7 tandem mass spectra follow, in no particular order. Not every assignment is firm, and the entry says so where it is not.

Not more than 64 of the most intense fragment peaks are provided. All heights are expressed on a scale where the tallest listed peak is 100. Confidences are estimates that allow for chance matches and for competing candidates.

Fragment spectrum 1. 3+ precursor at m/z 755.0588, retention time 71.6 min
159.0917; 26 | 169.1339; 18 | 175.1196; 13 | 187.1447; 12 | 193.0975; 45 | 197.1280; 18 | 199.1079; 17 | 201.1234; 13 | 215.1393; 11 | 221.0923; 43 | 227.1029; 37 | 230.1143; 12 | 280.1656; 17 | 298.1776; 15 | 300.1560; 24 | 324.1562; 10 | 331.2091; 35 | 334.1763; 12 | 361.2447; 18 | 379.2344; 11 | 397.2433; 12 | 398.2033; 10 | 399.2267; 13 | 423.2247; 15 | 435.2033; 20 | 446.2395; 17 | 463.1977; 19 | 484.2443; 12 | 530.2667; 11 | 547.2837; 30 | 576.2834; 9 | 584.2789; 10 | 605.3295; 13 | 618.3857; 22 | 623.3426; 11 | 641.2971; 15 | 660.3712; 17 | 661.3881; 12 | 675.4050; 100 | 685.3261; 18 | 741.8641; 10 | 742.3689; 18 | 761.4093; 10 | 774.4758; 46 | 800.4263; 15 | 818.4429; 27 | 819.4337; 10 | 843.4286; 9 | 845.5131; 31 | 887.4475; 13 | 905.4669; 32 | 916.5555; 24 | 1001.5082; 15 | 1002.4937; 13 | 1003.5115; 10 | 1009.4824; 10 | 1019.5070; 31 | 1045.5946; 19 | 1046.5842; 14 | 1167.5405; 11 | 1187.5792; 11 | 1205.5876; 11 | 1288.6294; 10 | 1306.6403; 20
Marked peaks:
* 361.2447 = y3
* 618.3857 = y6
* 675.4050 = y7
* 774.4758 = y8
* 845.5131 = y9
* 916.5555 = y10
* 1045.5946 = y11
* 300.1560 = internal VEA
Suggested sequence: (cam)-AFELTQTPSSVEAAVGGTVTIK
Posterior probability: 0.25
Lower-ranked matches: AFE(cam)LTQTPSSVEAAVGGTVTIK (0.05); something unlisted (0.70)

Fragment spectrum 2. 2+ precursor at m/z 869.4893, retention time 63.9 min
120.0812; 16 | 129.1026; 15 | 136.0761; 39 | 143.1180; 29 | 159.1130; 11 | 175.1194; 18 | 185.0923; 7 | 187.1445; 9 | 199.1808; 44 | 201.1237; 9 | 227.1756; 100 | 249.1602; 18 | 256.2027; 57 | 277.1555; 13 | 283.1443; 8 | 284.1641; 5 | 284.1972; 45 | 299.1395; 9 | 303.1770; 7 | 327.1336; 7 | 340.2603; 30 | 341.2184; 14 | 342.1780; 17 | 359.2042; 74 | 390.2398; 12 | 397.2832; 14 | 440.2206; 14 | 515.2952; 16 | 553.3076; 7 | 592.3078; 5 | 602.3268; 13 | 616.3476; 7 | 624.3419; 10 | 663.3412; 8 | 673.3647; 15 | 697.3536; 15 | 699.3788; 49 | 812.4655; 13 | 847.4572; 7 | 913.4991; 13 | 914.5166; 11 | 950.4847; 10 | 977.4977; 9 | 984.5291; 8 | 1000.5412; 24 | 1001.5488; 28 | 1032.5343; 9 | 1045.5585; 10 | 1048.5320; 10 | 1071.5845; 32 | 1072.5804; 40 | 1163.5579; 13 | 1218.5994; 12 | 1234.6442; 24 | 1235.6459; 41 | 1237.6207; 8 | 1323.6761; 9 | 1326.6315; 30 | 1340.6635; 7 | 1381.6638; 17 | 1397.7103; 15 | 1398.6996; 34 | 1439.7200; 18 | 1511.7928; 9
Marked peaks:
* 175.1194 = y1
* 592.3078 = y6
* 663.3412 = y7
* 1235.6459 = y12
* 1398.6996 = y13
* 1511.7928 = y14
* 227.1756 = b2
* 340.2603 = b3
* 199.1808 = a2
* 390.2398 = internal LIY
* 136.0761 = imm. Y
Suggested sequence: LLIYK(lac)ASTLASGVSSR
Posterior probability: 0.40
Lower-ranked matches: something unlisted (0.60)

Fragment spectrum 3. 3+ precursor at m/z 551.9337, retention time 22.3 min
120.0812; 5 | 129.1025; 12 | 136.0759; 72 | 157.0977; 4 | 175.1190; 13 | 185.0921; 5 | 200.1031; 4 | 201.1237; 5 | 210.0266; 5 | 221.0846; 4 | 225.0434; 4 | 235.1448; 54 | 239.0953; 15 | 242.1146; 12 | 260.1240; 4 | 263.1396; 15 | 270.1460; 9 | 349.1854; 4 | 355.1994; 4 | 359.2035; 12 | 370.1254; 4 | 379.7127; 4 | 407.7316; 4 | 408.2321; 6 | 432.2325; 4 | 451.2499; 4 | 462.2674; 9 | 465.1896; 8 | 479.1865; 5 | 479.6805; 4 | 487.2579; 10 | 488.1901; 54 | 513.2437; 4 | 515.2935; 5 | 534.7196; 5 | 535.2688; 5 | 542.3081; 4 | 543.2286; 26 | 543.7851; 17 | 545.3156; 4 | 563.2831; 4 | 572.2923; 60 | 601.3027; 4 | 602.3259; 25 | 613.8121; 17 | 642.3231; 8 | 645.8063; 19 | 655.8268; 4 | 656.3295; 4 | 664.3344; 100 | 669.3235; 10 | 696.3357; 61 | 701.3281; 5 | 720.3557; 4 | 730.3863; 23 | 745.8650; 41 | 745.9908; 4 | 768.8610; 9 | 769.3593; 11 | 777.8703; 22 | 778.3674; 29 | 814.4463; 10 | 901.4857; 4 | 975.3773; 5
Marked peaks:
* 175.1190 = y1
* 349.1854 = y3
* 462.2674 = y4
* 720.3557 = y6
* 487.2579 = y8++
* 543.7851 = y9++
* 572.2923 = y10++
* 645.8063 = y11++
* 696.3357 = y12++
* 777.8703 = y13++
* 263.1396 = b2
* 535.2688 = y9-NH3++
* 563.2831 = y10-H2O++
* 613.8121 = y11-CH4SO++
* 664.3344 = y12-CH4SO++
* 745.8650 = y13-CH4SO++
* 768.8610 = y13-H2O++
* 769.3593 = y13-NH3++
* 235.1448 = a2
* 201.1237 = internal LS
* 136.0759 = imm. Y
* 778.3674 = y13++ isotope
Suggested sequence: VYTM(ox)GP(ox)PREELSSR
Posterior probability: 0.70
Lower-ranked matches: something unlisted (0.30)

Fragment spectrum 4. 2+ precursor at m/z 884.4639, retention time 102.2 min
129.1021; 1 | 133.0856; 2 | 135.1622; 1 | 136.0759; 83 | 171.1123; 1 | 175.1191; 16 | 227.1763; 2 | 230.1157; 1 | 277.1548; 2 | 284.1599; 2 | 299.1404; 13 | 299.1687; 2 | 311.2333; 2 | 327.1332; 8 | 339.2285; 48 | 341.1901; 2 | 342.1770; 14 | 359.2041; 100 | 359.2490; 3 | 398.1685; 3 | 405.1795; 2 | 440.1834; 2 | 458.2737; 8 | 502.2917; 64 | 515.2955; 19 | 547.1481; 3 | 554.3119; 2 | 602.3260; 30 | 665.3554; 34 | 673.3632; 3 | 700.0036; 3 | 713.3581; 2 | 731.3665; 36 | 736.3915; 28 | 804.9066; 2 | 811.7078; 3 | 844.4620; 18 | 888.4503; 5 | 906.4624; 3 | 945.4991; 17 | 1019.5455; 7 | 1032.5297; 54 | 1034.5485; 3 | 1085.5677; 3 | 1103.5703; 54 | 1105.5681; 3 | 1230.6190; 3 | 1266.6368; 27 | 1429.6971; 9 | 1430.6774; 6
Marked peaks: no assignments
Suggested sequence: no peptide assigned

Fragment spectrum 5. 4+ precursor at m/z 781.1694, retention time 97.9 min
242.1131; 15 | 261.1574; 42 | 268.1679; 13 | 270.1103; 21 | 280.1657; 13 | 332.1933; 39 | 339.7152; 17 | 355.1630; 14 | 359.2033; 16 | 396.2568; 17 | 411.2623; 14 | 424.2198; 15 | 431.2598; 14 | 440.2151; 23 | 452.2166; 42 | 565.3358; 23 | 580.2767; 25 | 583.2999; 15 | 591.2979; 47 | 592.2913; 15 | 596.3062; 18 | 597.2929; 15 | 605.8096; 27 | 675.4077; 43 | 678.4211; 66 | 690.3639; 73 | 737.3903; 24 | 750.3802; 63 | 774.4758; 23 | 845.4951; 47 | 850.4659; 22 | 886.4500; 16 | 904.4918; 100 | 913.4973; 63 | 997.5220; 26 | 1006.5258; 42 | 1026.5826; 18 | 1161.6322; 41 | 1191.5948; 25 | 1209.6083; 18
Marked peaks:
* 261.1574 = y2
* 332.1933 = y3
* 431.2598 = y4
* 591.2979 = y5
* 690.3639 = y6
* 904.4918 = y8
* 1161.6322 = y11
* 1006.5258 = y20++
* 270.1103 = b2
* 440.2151 = b4
* 737.3903 = b7
* 850.4659 = b8
* 997.5220 = y20-H2O++
* 242.1131 = a2
* 268.1679 = internal PVA
* 355.1630 = internal PAAD
* 411.2623 = internal PTVL
* 452.2166 = internal PPAAD
* 565.3358 = internal PVAPTV
* 580.2767 = internal PPAADQ
Suggested sequence: D(cam)PVAPTVLIFPPAADQVATGTVTIVC(cam)VANK
Posterior probability: 0.20
Lower-ranked matches: (cam)-DPVAPTVLIFPPAADQVATGTVTIVC(cam)VANK (0.15); something unlisted (0.65)

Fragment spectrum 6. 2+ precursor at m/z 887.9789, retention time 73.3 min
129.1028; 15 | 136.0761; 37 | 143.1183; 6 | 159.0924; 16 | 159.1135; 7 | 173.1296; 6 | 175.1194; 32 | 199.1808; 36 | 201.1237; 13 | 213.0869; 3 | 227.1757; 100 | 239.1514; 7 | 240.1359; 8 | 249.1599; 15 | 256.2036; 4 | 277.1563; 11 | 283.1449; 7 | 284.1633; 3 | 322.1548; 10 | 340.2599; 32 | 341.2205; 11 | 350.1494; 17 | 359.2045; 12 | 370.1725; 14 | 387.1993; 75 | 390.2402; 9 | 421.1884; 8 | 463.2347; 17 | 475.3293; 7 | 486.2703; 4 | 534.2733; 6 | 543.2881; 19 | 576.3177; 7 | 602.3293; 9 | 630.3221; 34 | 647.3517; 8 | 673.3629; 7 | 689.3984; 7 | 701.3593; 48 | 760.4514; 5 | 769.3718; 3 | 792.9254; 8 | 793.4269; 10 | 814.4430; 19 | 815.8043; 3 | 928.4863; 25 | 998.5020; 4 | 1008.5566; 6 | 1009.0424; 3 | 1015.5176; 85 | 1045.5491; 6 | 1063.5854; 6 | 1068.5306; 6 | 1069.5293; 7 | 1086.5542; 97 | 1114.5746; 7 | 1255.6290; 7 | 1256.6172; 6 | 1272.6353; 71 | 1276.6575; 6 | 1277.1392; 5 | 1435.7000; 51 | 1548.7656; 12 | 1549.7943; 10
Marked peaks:
* 175.1194 = y1
* 359.2045 = y3
* 602.3293 = y6
* 1272.6353 = y12
* 1435.7000 = y13
* 227.1757 = b2
* 340.2599 = b3
* 199.1808 = a2
* 284.1633 = internal VPS
* 390.2402 = internal LIY
* 136.0761 = imm. Y
Suggested sequence: LLIYYTS(-h2o)SLHSGVPSR
Posterior probability: 0.15
Lower-ranked matches: LLIYYTSS(-h2o)LHSGVPSR (0.15); LLIYYT(-h2o)SSLHSGVPSR (0.10); something unlisted (0.60)

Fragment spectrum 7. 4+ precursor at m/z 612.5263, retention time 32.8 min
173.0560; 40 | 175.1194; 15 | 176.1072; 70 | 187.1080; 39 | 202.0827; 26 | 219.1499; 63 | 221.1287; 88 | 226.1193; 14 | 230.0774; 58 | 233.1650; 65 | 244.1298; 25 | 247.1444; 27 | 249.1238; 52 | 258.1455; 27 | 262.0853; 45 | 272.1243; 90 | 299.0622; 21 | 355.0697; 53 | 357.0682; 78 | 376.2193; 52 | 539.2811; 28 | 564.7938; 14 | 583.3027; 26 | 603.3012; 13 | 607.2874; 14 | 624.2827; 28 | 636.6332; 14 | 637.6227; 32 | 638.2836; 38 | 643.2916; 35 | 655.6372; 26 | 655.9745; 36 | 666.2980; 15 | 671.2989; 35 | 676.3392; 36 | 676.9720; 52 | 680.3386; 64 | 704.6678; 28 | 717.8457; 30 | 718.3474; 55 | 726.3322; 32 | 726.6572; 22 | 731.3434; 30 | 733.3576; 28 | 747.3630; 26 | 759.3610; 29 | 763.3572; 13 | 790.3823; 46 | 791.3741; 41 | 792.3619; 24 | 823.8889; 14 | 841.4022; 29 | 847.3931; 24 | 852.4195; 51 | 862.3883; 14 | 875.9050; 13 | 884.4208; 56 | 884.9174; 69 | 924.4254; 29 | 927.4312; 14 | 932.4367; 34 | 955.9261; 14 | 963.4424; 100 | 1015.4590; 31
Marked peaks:
* 376.2193 = y3
* 539.2811 = y4
* 676.3392 = y5
* 226.1193 = y5+++
* 790.3823 = y6
* 927.4312 = y7
* 717.8457 = y11++
* 791.3741 = y12++
* 884.4208 = y14++
* 643.2916 = y15+++
* 676.9720 = y16+++
* 173.0560 = b2
* 272.1243 = b3
* 258.1455 = y2-NH3
* 759.3610 = y12-CH4SO++
* 852.4195 = y14-CH4SO++
* 875.9050 = y14-NH3++
* 955.9261 = y15-NH3++
* 244.1298 = a3
* 884.9174 = y14++ isotope
Suggested sequence: GDVFTC(cam)SVM(ox)H(cam)EALHNHYTQK
Posterior probability: 0.40
Lower-ranked matches: GDVFTC(cam)SVM(ox)HE(cam)ALHNHYTQK (0.20); GDVFTC(cam)SVM(ox)HEALH(cam)NHYTQK (0.10); something unlisted (0.30)

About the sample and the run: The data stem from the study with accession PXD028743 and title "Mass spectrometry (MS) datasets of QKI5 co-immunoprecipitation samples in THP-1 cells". Taxon: Homo sapiens. Experimental condition: strain: THP-1; material: nuclear lysate; treatment: anti-QKI5 immunoprecipitation. Protein digestion was performed with trypsin. Instrument: Q Exactive (fragmentation by HCD).